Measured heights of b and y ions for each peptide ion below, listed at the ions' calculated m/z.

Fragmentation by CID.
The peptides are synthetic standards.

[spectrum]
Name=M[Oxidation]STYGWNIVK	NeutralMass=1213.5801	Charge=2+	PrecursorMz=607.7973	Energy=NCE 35
Ion m/z|Intensity|Annotation
235.0747|0.52|b2
246.1812|0.17|y2
330.1974|0.01|y5^2+
336.1224|0.11|b3
359.2653|0.08|y3
440.2398|0.01|y7^2+
473.3082|0.43|y4
490.7636|0.03|y8^2+
499.1857|0.12|b4
534.2797|0.01|y9^2+
556.2072|0.03|b5
659.3875|0.22|y5
716.4090|0.92|y6
742.2865|0.07|b6
856.3294|0.04|b7
879.4723|1.00|y7
969.4135|0.16|b8
980.5200|0.57|y8
1067.5520|0.09|y9
1068.4819|0.26|b9

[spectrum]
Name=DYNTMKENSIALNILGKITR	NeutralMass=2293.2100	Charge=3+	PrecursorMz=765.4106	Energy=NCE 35
Ion m/z|Intensity|Annotation
259.1765|0.01|y4^2+
276.1666|0.03|y2
279.0975|0.04|b2
287.6872|0.01|y5^2+
344.2292|0.05|y6^2+
377.1654|0.01|b6^2+
389.2507|0.10|y3
393.1405|0.03|b3
400.7713|0.05|y7^2+
457.7927|0.08|y8^2+
494.1881|0.08|b4
498.7082|0.01|b8^2+
514.3348|0.12|y9^2+
517.3456|0.11|y4
542.2242|0.07|b9^2+
549.8533|0.11|y10^2+
574.3671|0.76|y5
598.7662|0.04|b10^2+
606.3953|0.02|y11^2+
625.2286|0.23|b5
634.2848|0.17|b11^2+
649.9114|0.05|y12^2+
687.4512|1.00|y6
690.8268|0.07|b12^2+
706.9328|0.13|y13^2+
747.8483|0.15|b13^2+
771.4541|0.06|y14^2+

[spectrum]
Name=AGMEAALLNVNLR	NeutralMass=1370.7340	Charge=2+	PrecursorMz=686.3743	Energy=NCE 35
Ion m/z|Intensity|Annotation
260.1064|0.01|b3
288.2030|0.10|y2
389.1489|0.05|b4
402.2459|0.32|y3
421.2664|0.01|y7^2+
460.1860|0.11|b5
501.3144|0.21|y4
531.2231|0.23|b6
556.8248|0.03|y10^2+
615.3573|1.00|y5
622.3450|0.06|y11^2+
644.3073|0.57|b7
650.8557|0.02|y12^2+
728.4413|0.84|y6
757.3913|0.66|b8
841.5254|0.42|y7
871.4342|0.10|b9
912.5625|0.31|y8
970.5026|0.24|b10
983.5997|0.13|y9
1084.5455|0.11|b11
1112.6422|0.02|y10
1197.6296|0.12|b12
1243.6827|0.01|y11

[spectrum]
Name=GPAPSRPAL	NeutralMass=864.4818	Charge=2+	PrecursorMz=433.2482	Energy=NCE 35
Ion m/z|Intensity|Annotation
132.1019|0.01|y1
155.0815|0.19|b2
203.1390|0.01|y2
226.1186|0.34|b3
272.1661|0.01|y5^2+
283.6559|0.01|b6^2+
300.1918|0.04|y3
320.6925|0.31|y6^2+
323.1714|0.02|b4
332.1823|0.01|b7^2+
356.2110|0.19|y7^2+
367.7008|0.08|b8^2+
404.7374|0.03|y8^2+
410.2034|0.02|b5
456.2929|0.01|y4
543.3250|0.06|y5
566.3045|0.05|b6
640.3777|1.00|y6
663.3573|0.01|b7
711.4148|0.17|y7
734.3944|0.02|b8

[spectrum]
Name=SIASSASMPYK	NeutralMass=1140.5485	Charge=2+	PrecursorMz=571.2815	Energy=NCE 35
Ion m/z|Intensity|Annotation
201.1234|0.25|b2
272.1605|0.15|b3
310.1761|0.02|y2
313.1544|0.01|y5^2+
359.1925|0.07|b4
392.1889|0.02|y7^2+
407.2289|0.45|y3
435.7049|0.01|y8^2+
446.2245|0.04|b5
471.2235|0.13|y9^2+
517.2617|0.10|b6
527.7655|0.05|y10^2+
538.2694|0.24|y4
604.2937|0.07|b7
625.3014|0.28|y5
696.3385|0.25|y6
735.3342|0.12|b8
783.3705|0.24|y7
832.3869|0.01|b9
870.4026|0.36|y8
941.4397|1.00|y9
995.4503|0.06|b10

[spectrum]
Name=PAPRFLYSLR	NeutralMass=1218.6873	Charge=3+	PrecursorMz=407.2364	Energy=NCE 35
Ion m/z|Intensity|Annotation
169.0972|0.05|b2
175.1190|0.01|y1
188.1212|0.01|y3^2+
211.6292|0.01|b4^2+
266.1499|0.01|b3
269.6528|0.01|y4^2+
285.1634|0.01|b5^2+
288.2030|0.01|y2
326.1949|0.01|y5^2+
341.7054|0.01|b6^2+
375.2350|0.02|y3
399.7291|0.01|y6^2+
422.2510|0.01|b4
423.2371|0.01|b7^2+
466.7531|0.01|b8^2+
477.7796|0.01|y7^2+
523.2951|0.01|b9^2+
526.3060|1.00|y8^2+
538.2984|0.02|y4
561.8246|0.14|y9^2+
569.3195|0.01|b5
651.3824|0.01|y5
682.4035|0.01|b6
798.4509|0.01|y6
845.4669|0.01|b7
932.4988|0.01|b8

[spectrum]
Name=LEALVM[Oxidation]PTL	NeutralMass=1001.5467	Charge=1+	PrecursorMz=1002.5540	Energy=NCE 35
Ion m/z|Intensity|Annotation
314.1711|0.03|b3
330.2024|0.05|y3
427.2551|0.02|b4
477.2378|0.39|y4
526.3235|0.06|b5
576.3062|0.06|y5
673.3589|1.00|b6
689.3902|0.05|y6
760.4274|0.18|y7
770.4117|0.04|b7
871.4594|0.25|b8
889.4699|0.02|y8